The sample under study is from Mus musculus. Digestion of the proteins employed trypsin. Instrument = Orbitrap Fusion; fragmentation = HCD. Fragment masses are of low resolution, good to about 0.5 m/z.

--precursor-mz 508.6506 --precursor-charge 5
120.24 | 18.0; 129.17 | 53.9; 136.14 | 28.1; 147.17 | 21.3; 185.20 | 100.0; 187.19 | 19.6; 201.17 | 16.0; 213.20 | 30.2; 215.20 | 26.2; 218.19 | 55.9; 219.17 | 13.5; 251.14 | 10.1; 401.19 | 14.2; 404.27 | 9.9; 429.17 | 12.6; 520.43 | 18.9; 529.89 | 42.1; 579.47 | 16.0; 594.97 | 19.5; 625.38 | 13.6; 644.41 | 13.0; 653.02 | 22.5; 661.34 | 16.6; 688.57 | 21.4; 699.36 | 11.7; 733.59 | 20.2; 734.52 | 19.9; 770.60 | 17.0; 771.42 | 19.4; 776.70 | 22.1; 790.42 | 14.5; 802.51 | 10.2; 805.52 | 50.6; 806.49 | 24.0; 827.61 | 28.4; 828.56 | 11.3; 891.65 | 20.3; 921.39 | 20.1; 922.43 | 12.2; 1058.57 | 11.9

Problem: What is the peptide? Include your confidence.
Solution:
1) VIECDVVKDYAFVHMEKEADAK	99%

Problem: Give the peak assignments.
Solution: 120.24 imm(F); 129.17 y1-18; 136.14 imm(Y); 147.17 y1; 185.20 a2; 201.17 y2-17; 213.20 b2; 218.19 y2; 404.27 y4; 529.89 y9^2; 579.47 y10^2; 594.97 y15^3; 653.02 y11^2; 661.34 y6; 688.57 y12^2; 699.36 y18^3; 733.59 y19^3; 776.70 y20^3; 790.42 y7; 827.61 y14^2; 891.65 y15^2; 921.39 y8; 922.43 y8 M+1; 1058.57 y9

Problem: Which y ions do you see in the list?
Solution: y1, y2, y4, y6, y7, y8, y9, y10, y11, y12, y14, y15, y18, y19 and y20.